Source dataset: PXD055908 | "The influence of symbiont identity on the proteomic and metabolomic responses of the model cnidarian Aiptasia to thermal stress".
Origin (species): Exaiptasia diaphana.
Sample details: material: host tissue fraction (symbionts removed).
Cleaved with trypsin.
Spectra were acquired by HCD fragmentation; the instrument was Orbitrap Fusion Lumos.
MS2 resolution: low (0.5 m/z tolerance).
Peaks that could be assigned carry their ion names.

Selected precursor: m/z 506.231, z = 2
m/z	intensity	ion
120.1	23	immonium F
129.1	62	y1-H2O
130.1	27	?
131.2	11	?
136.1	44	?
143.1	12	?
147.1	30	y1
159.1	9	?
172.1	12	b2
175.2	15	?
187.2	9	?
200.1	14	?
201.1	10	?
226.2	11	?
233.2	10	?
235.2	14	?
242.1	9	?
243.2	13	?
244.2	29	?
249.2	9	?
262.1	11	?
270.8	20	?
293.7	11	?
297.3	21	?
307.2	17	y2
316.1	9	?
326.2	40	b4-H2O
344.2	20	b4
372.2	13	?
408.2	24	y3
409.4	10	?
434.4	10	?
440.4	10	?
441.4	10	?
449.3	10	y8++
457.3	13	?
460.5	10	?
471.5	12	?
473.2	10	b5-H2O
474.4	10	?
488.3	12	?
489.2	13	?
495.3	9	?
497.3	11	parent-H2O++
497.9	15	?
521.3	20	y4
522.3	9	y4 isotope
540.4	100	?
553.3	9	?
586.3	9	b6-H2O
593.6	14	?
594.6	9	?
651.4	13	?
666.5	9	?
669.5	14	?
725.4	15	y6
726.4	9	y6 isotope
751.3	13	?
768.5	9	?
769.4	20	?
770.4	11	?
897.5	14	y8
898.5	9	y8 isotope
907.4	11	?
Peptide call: NGDGFITC[Carbamidomethyl]K (99%)
Calculated monoisotopic mass: 1010.4491 Da | Explained intensity: 33% | Backbone bonds with an ion: 8 of 8 | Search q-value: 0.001 | Measured neutral mass: 1010.447 Da | Stretches of unproven order: none